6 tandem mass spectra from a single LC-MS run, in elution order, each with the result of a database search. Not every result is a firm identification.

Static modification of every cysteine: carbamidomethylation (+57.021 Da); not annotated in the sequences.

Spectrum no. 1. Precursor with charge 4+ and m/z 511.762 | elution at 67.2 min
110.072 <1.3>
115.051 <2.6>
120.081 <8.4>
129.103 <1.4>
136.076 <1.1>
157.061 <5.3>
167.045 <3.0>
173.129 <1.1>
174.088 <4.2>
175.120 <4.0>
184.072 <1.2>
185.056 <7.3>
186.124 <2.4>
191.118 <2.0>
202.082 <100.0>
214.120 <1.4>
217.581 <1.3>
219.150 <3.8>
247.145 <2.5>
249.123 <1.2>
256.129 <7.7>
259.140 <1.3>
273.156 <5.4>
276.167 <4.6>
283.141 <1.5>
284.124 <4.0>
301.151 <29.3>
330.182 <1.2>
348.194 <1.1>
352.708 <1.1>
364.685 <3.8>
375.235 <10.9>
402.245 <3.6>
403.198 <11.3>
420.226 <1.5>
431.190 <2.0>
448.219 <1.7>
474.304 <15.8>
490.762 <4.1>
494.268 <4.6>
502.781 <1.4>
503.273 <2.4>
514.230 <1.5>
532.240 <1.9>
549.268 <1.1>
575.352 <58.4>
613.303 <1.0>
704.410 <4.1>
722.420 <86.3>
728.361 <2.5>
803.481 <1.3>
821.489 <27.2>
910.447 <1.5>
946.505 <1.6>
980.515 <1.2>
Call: LCHVPSGEALPLDHTLER
Confidence: possible
Precursor neutral mass: 2043.019 Da
Matched peaks:
110.072 <1.3> = Imm-H
115.051 <2.6> = ?
120.081 <8.4> = ?
129.103 <1.4> = ?
136.076 <1.1> = ?
157.061 <5.3> = ?
167.045 <3.0> = ?
173.129 <1.1> = ?
174.088 <4.2> = ?
175.120 <4.0> = y1
184.072 <1.2> = ?
185.056 <7.3> = ?
186.124 <2.4> = ?
191.118 <2.0> = ?
202.082 <100.0> = ?
214.120 <1.4> = ?
217.581 <1.3> = ?
219.150 <3.8> = ?
247.145 <2.5> = ?
249.123 <1.2> = ?
256.129 <7.7> = ?
259.140 <1.3> = ?
273.156 <5.4> = ?
276.167 <4.6> = ?
283.141 <1.5> = ?
284.124 <4.0> = ?
301.151 <29.3> = ?
330.182 <1.2> = ?
348.194 <1.1> = ?
352.708 <1.1> = ?
364.685 <3.8> = ?
375.235 <10.9> = ?
402.245 <3.6> = ?
403.198 <11.3> = ?
420.226 <1.5> = ?
431.190 <2.0> = ?
448.219 <1.7> = ?
474.304 <15.8> = ?
490.762 <4.1> = y8^2
494.268 <4.6> = ?
502.781 <1.4> = ?
503.273 <2.4> = ?
514.230 <1.5> = ?
532.240 <1.9> = ?
549.268 <1.1> = ?
575.352 <58.4> = ?
613.303 <1.0> = ?
704.410 <4.1> = ?
722.420 <86.3> = ?
728.361 <2.5> = ?
803.481 <1.3> = ?
821.489 <27.2> = ?
910.447 <1.5> = ?
946.505 <1.6> = ?
980.515 <1.2> = y8
Likely interfering peptide: SNVFTVVTR (2+, m/z 511.78): b2 202.08, y2 276.17, b3 301.15, y3 375.24, b4 448.22, y4 474.30, b5 549.27, y5 575.35, y6 722.42, y7 821.49

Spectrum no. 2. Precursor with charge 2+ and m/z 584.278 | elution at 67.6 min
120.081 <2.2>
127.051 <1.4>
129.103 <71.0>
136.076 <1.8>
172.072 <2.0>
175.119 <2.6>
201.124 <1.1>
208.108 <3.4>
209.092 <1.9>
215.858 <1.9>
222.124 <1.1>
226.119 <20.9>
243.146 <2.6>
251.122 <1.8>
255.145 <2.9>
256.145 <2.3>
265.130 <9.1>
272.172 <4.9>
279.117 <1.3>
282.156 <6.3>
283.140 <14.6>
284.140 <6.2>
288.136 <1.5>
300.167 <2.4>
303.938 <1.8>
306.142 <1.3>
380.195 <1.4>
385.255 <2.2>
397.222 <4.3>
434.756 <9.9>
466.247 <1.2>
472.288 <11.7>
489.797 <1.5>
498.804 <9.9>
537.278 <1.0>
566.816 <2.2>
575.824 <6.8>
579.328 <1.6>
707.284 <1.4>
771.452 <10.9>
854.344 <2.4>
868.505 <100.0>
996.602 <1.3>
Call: LSIFCEQDR
Confidence: probable
PTMs: only the fixed ones
Precursor neutral mass: 1166.541 Da
Order taken from the database: L1-S2, C5-D8
Matched peaks:
120.081 <2.2> = Imm-F
127.051 <1.4> = ?
129.103 <71.0> = ?
136.076 <1.8> = ?
172.072 <2.0> = ?
175.119 <2.6> = y1
201.124 <1.1> = b2
208.108 <3.4> = ?
209.092 <1.9> = ?
215.858 <1.9> = ?
222.124 <1.1> = ?
226.119 <20.9> = ?
243.146 <2.6> = ?
251.122 <1.8> = ?
255.145 <2.9> = ?
256.145 <2.3> = ?
265.130 <9.1> = ?
272.172 <4.9> = ?
279.117 <1.3> = ?
282.156 <6.3> = ?
283.140 <14.6> = ?
284.140 <6.2> = ?
288.136 <1.5> = ?
300.167 <2.4> = ?
303.938 <1.8> = ?
306.142 <1.3> = ?
380.195 <1.4> = ?
385.255 <2.2> = ?
397.222 <4.3> = ?
434.756 <9.9> = ?
466.247 <1.2> = ?
472.288 <11.7> = ?
489.797 <1.5> = ?
498.804 <9.9> = ?
537.278 <1.0> = ?
566.816 <2.2> = ?
575.824 <6.8> = ?
579.328 <1.6> = ?
707.284 <1.4> = y5
771.452 <10.9> = ?
854.344 <2.4> = y6
868.505 <100.0> = ?
996.602 <1.3> = ?
Likely interfering peptide: GNKPWISLPR (2+, m/z 584.34): b2 172.07, y2 272.17, b3 300.17, y3 385.26, b4 397.22, y4 472.29, y6 771.45, y7 868.51, y8 996.60

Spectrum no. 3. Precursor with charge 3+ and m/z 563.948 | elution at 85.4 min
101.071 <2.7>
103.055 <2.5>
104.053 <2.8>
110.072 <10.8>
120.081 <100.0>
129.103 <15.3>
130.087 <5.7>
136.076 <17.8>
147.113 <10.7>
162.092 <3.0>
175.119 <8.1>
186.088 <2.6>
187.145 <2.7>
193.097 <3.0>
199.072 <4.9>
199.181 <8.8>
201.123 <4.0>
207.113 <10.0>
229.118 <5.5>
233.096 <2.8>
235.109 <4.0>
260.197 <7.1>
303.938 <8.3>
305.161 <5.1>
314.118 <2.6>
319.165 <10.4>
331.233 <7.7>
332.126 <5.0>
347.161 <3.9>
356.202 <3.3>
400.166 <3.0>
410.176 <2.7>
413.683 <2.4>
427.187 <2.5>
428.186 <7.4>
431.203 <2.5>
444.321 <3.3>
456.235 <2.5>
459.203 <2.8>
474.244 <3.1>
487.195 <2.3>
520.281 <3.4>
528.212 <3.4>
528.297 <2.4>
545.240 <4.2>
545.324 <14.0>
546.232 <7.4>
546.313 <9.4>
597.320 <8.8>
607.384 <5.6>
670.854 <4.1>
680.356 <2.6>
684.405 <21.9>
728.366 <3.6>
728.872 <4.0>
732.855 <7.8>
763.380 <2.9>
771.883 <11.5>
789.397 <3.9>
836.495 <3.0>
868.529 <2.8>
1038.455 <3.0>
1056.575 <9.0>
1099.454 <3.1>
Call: FSDFHGYTQYLALK
Confidence: confident
PTMs: none
Precursor neutral mass: 1688.822 Da
Order taken from the database: G6-Y7, T8-Q9
Matched peaks:
101.071 <2.7> = Imm-Q
103.055 <2.5> = ?
104.053 <2.8> = ?
110.072 <10.8> = Imm-H
120.081 <100.0> = Imm-F
129.103 <15.3> = y1-H2O
130.087 <5.7> = y1-NH3
136.076 <17.8> = Imm-Y
147.113 <10.7> = y1
162.092 <3.0> = ?
175.119 <8.1> = ?
186.088 <2.6> = ?
187.145 <2.7> = ?
193.097 <3.0> = ?
199.072 <4.9> = ?
199.181 <8.8> = ?
201.123 <4.0> = ?
207.113 <10.0> = a2
229.118 <5.5> = ?
233.096 <2.8> = ?
235.109 <4.0> = b2
260.197 <7.1> = y2
303.938 <8.3> = ?
305.161 <5.1> = ?
314.118 <2.6> = ?
319.165 <10.4> = ?
331.233 <7.7> = y3
332.126 <5.0> = b3-H2O
347.161 <3.9> = ?
356.202 <3.3> = ?
400.166 <3.0> = ?
410.176 <2.7> = ?
413.683 <2.4> = ?
427.187 <2.5> = ?
428.186 <7.4> = ?
431.203 <2.5> = ?
444.321 <3.3> = y4
456.235 <2.5> = ?
459.203 <2.8> = internal-HGYT
474.244 <3.1> = ?
487.195 <2.3> = internal-SDFH
520.281 <3.4> = y9-NH3^2
528.212 <3.4> = ?
528.297 <2.4> = ?
545.240 <4.2> = ?
545.324 <14.0> = ?
546.232 <7.4> = ?
546.313 <9.4> = ?
597.320 <8.8> = y10^2
607.384 <5.6> = y5
670.854 <4.1> = y11^2
680.356 <2.6> = ?
684.405 <21.9> = ?
728.366 <3.6> = y12^2
728.872 <4.0> = y12^2 isotope
732.855 <7.8> = ?
763.380 <2.9> = y13-NH3^2
771.883 <11.5> = y13^2
789.397 <3.9> = ?
836.495 <3.0> = y7
868.529 <2.8> = ?
1038.455 <3.0> = ?
1056.575 <9.0> = y9
1099.454 <3.1> = ?

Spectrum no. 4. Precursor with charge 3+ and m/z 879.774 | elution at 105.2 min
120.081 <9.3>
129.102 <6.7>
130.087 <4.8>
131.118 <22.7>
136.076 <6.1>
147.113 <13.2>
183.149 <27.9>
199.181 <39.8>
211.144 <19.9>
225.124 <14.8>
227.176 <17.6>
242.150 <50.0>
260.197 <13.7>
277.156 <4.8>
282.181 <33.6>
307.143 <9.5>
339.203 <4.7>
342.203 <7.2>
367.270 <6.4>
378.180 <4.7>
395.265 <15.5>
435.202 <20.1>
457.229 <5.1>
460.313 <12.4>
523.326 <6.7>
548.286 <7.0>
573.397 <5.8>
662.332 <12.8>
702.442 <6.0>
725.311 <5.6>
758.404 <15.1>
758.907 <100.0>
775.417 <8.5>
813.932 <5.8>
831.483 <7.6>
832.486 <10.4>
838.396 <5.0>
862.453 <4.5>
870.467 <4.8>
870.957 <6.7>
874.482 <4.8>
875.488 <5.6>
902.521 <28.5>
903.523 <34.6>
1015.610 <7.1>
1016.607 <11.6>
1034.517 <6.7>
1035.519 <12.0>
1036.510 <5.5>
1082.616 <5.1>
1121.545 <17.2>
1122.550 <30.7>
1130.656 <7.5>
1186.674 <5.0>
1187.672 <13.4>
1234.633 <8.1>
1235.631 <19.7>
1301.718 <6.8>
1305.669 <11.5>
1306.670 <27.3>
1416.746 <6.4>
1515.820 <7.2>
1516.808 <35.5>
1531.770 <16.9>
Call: YLYVLEFSDYPGIHEPLEPEVK
Confidence: possible
Alternative assignments: VSVEEFFNDLNNFRTSFM(+15.99)LALK [unlikely]
The evidence is split between these peptides.
Precursor neutral mass: 2636.300 Da
Matched peaks, taking the likeliest candidate:
120.081 <9.3> = Imm-F
129.102 <6.7> = y1-H2O
130.087 <4.8> = y1-NH3
131.118 <22.7> = ?
136.076 <6.1> = Imm-Y
147.113 <13.2> = y1
183.149 <27.9> = ?
199.181 <39.8> = ?
211.144 <19.9> = ?
225.124 <14.8> = ?
227.176 <17.6> = ?
242.150 <50.0> = ?
260.197 <13.7> = ?
277.156 <4.8> = b2
282.181 <33.6> = ?
307.143 <9.5> = ?
339.203 <4.7> = ?
342.203 <7.2> = ?
367.270 <6.4> = ?
378.180 <4.7> = ?
395.265 <15.5> = ?
435.202 <20.1> = ?
457.229 <5.1> = ?
460.313 <12.4> = ?
523.326 <6.7> = ?
548.286 <7.0> = ?
573.397 <5.8> = ?
662.332 <12.8> = ?
702.442 <6.0> = ?
725.311 <5.6> = ?
758.404 <15.1> = ?
758.907 <100.0> = ?
775.417 <8.5> = ?
813.932 <5.8> = ?
831.483 <7.6> = ?
832.486 <10.4> = ?
838.396 <5.0> = ?
862.453 <4.5> = ?
870.467 <4.8> = ?
870.957 <6.7> = ?
874.482 <4.8> = ?
875.488 <5.6> = ?
902.521 <28.5> = ?
903.523 <34.6> = ?
1015.610 <7.1> = ?
1016.607 <11.6> = ?
1034.517 <6.7> = ?
1035.519 <12.0> = ?
1036.510 <5.5> = ?
1082.616 <5.1> = ?
1121.545 <17.2> = ?
1122.550 <30.7> = ?
1130.656 <7.5> = ?
1186.674 <5.0> = ?
1187.672 <13.4> = ?
1234.633 <8.1> = ?
1235.631 <19.7> = ?
1301.718 <6.8> = ?
1305.669 <11.5> = ?
1306.670 <27.3> = ?
1416.746 <6.4> = ?
1515.820 <7.2> = ?
1516.808 <35.5> = ?
1531.770 <16.9> = ?

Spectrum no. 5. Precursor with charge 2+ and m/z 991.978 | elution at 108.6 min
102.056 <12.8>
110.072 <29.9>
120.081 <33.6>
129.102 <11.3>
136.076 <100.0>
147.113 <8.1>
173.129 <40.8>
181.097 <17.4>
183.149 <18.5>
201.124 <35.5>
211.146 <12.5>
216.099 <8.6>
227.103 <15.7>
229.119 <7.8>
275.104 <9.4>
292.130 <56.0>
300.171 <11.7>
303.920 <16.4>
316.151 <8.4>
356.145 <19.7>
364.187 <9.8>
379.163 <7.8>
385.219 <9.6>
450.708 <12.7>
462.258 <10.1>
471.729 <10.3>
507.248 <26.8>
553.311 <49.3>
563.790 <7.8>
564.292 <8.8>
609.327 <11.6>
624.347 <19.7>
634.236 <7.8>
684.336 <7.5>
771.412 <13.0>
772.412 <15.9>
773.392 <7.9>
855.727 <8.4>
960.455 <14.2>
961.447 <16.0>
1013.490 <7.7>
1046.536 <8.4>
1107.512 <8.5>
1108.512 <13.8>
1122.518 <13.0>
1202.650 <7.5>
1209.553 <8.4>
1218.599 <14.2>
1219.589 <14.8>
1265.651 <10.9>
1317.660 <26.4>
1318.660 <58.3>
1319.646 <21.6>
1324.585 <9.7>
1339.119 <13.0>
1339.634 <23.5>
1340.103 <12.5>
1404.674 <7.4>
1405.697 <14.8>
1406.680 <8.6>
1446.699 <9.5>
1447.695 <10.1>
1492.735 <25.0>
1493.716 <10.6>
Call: SIYQSSPLFGMYFSVEK
Confidence: probable
PTMs: none
Precursor neutral mass: 1981.941 Da
Order taken from the database: S1-I2, Q4-S6, P7-L8, G10-Y12, S14-E16
Matched peaks:
102.056 <12.8> = Imm-E
110.072 <29.9> = ?
120.081 <33.6> = Imm-F
129.102 <11.3> = y1-H2O
136.076 <100.0> = Imm-Y
147.113 <8.1> = y1
173.129 <40.8> = a2
181.097 <17.4> = ?
183.149 <18.5> = ?
201.124 <35.5> = b2
211.146 <12.5> = ?
216.099 <8.6> = ?
227.103 <15.7> = ?
229.119 <7.8> = ?
275.104 <9.4> = ?
292.130 <56.0> = ?
300.171 <11.7> = ?
303.920 <16.4> = ?
316.151 <8.4> = internal-SVE
356.145 <19.7> = ?
364.187 <9.8> = b3
379.163 <7.8> = internal-YQS
385.219 <9.6> = ?
450.708 <12.7> = ?
462.258 <10.1> = y4
471.729 <10.3> = y8-H2O^2
507.248 <26.8> = ?
553.311 <49.3> = ?
563.790 <7.8> = ?
564.292 <8.8> = ?
609.327 <11.6> = y5
624.347 <19.7> = ?
634.236 <7.8> = ?
684.336 <7.5> = ?
771.412 <13.0> = ?
772.412 <15.9> = ?
773.392 <7.9> = ?
855.727 <8.4> = ?
960.455 <14.2> = y8
961.447 <16.0> = ?
1013.490 <7.7> = ?
1046.536 <8.4> = ?
1107.512 <8.5> = y9
1108.512 <13.8> = ?
1122.518 <13.0> = ?
1202.650 <7.5> = ?
1209.553 <8.4> = ?
1218.599 <14.2> = ?
1219.589 <14.8> = ?
1265.651 <10.9> = ?
1317.660 <26.4> = y11
1318.660 <58.3> = ?
1319.646 <21.6> = ?
1324.585 <9.7> = ?
1339.119 <13.0> = ?
1339.634 <23.5> = ?
1340.103 <12.5> = ?
1404.674 <7.4> = ?
1405.697 <14.8> = ?
1406.680 <8.6> = ?
1446.699 <9.5> = ?
1447.695 <10.1> = ?
1492.735 <25.0> = ?
1493.716 <10.6> = ?

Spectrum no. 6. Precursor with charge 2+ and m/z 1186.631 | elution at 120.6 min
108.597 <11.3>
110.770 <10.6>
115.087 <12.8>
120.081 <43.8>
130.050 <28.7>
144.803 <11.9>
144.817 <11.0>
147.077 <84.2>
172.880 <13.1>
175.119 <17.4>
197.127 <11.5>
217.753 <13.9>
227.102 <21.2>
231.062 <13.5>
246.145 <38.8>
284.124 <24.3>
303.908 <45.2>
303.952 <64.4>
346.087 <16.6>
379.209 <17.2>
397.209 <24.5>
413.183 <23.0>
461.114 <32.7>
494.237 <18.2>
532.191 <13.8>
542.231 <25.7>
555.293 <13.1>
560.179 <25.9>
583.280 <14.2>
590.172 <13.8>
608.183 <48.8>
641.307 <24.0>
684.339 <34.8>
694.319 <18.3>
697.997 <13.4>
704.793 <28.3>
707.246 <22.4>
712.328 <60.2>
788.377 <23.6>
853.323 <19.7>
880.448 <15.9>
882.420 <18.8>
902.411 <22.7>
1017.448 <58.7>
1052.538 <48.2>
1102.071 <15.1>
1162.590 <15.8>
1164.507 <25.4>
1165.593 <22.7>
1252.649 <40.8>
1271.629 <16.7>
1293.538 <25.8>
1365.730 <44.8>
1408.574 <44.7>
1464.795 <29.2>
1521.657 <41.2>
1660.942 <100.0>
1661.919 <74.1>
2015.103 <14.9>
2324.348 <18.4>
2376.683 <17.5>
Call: LGPEWEPVVLSLGLSQTDIYR
Confidence: probable
PTMs: none
Precursor neutral mass: 2371.247 Da
Order taken from the database: L1-E4, P7-V8, S11-L12, G13-L14, S15-Y20
Matched peaks:
108.597 <11.3> = ?
110.770 <10.6> = ?
115.087 <12.8> = ?
120.081 <43.8> = ?
130.050 <28.7> = ?
144.803 <11.9> = ?
144.817 <11.0> = ?
147.077 <84.2> = ?
172.880 <13.1> = ?
175.119 <17.4> = y1
197.127 <11.5> = ?
217.753 <13.9> = ?
227.102 <21.2> = ?
231.062 <13.5> = ?
246.145 <38.8> = ?
284.124 <24.3> = internal-GPE
303.908 <45.2> = ?
303.952 <64.4> = ?
346.087 <16.6> = ?
379.209 <17.2> = ?
397.209 <24.5> = b4
413.183 <23.0> = internal-PEW
461.114 <32.7> = ?
494.237 <18.2> = ?
532.191 <13.8> = ?
542.231 <25.7> = ?
555.293 <13.1> = a5
560.179 <25.9> = ?
583.280 <14.2> = b5
590.172 <13.8> = ?
608.183 <48.8> = ?
641.307 <24.0> = ?
684.339 <34.8> = ?
694.319 <18.3> = b6-H2O
697.997 <13.4> = ?
704.793 <28.3> = ?
707.246 <22.4> = ?
712.328 <60.2> = b6
788.377 <23.6> = ?
853.323 <19.7> = ?
880.448 <15.9> = ?
882.420 <18.8> = y7
902.411 <22.7> = ?
1017.448 <58.7> = ?
1052.538 <48.2> = y9
1102.071 <15.1> = ?
1162.590 <15.8> = ?
1164.507 <25.4> = ?
1165.593 <22.7> = ?
1252.649 <40.8> = y11
1271.629 <16.7> = ?
1293.538 <25.8> = ?
1365.730 <44.8> = y12
1408.574 <44.7> = ?
1464.795 <29.2> = y13
1521.657 <41.2> = ?
1660.942 <100.0> = y15
1661.919 <74.1> = ?
2015.103 <14.9> = ?
2324.348 <18.4> = ?
2376.683 <17.5> = ?

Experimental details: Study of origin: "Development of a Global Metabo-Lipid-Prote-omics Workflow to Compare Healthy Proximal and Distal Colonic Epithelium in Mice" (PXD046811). organism=Mus musculus. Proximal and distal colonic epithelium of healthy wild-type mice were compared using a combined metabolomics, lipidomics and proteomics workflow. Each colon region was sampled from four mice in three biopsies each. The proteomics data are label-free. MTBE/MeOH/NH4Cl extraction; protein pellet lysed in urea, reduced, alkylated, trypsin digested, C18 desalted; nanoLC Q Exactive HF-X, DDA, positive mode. Protease: trypsin. Spectra from Q Exactive HF-X, fragmentation method HCD.